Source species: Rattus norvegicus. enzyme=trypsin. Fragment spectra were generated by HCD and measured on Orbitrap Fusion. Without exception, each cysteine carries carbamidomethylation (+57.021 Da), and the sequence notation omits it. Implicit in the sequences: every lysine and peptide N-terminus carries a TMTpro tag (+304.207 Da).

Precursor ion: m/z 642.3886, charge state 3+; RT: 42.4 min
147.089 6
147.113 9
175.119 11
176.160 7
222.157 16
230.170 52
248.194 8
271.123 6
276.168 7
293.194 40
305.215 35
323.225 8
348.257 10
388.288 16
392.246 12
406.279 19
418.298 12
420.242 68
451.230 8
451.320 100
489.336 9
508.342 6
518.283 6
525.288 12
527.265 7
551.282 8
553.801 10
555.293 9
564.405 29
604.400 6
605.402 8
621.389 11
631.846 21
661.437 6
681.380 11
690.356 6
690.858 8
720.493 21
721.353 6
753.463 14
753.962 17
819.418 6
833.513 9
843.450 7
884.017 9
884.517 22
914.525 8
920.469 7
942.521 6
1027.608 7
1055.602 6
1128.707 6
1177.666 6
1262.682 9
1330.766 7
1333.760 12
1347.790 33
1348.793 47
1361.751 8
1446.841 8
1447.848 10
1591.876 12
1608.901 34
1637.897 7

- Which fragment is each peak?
  451.320	y1
564.405	y2
720.493	y4
753.463	y11^2
420.242	b1
551.282	b2
518.283	b6^2
553.801	b7^2
1262.682	b9
631.846	b9^2
1361.751	b10
681.380	b10^2
690.356	b3-NH3
392.246	a1
1333.760	a10
305.215	intact tag
753.962	y11^2 13C

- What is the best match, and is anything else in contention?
  DMRQTVAVGVIK, 0.99

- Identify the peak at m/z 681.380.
  The peak at m/z 681.380 is assigned to b10^2, which represents the first 10 residues (DMRQTVAVGV), charge 2+.